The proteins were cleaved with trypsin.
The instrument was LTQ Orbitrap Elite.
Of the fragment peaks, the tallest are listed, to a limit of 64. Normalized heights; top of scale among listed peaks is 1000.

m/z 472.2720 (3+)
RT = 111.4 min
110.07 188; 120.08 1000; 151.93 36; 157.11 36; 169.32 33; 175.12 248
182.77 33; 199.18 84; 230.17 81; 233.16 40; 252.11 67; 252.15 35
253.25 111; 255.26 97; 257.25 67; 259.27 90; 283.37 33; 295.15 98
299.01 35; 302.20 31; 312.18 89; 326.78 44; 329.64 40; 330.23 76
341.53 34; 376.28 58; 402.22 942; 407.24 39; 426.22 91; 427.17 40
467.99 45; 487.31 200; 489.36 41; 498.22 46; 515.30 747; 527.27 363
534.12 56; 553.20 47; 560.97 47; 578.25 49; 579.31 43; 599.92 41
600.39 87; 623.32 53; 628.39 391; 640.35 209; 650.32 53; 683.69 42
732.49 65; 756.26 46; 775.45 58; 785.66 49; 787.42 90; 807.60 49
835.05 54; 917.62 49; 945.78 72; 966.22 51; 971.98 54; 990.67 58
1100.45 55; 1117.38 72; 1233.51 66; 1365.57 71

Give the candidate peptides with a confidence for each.
(tmt)-GDLLFLTNHR
Estimated confidence: 99%

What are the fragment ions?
[(120.08, "Imm-F"), (402.22, "b2"), (515.30, "b3"), (628.39, "b4"), (527.27, "y4"), (175.12, "y1"), (640.35, "y5"), (487.31, "a3"), (110.07, "Imm-H"), (295.15, "y2-NH3"), (426.22, "y3"), (787.42, "y6"), (312.18, "y2"), (600.39, "a4"), (230.17, "tag ion"), (252.11, "int. NH"), (775.45, "b5"), (623.32, "y5-NH3"), (157.11, "y1-H2O")]

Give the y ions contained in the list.
y1, y2, y3, y4, y5 and y6.

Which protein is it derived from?
Signal peptidase complex catalytic subunit SEC11 (MGAL_10B032605, A0A8B6BZM8), residues 77 to 86.